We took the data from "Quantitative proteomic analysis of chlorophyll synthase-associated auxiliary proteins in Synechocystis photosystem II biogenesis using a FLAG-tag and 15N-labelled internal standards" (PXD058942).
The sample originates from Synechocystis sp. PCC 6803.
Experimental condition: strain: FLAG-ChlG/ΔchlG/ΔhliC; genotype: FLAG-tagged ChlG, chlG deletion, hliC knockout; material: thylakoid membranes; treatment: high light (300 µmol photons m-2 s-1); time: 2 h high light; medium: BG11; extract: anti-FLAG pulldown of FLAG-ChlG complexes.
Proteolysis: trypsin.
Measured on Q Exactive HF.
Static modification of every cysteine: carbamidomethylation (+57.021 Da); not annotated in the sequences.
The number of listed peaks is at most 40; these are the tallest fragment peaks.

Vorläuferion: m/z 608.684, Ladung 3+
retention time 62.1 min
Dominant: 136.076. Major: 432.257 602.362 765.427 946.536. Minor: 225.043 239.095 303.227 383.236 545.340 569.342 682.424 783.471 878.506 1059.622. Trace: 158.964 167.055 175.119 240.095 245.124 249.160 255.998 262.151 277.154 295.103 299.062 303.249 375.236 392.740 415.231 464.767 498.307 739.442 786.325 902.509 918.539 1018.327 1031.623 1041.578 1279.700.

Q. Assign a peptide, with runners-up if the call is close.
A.
1. RVEIALTYLYGIGLSR	confident

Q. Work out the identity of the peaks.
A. 136.076 = immonium Y | 175.119 = y1 | 245.124 = y2-NH3 | 249.160 = YL-CO internal | 262.151 = y2 | 277.154 = YL internal | 375.236 = y3 | 383.236 = b7-H2O 2+ | 415.231 = y4-NH3 | 432.257 = y4 | 464.767 = b8-H2O 2+ | 498.307 = b4 | 545.340 = y5 | 569.342 = b5 | 602.362 = y6 | 682.424 = b6 | 765.427 = y7 | 783.471 = b7 | 878.506 = y8 | 918.539 = a8 | 946.536 = b8 | 1031.623 = a9 | 1041.578 = y9 | 1059.622 = b9 | 1279.700 = b11

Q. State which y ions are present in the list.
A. y1, y2, y3, y4, y5, y6, y7, y8 and y9.

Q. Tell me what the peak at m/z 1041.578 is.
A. The ion at m/z 1041.578 is y9, corresponding to the last 9 residues (YLYGIGLSR), charge 1+.

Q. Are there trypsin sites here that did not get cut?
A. Uncut after R1; total 1.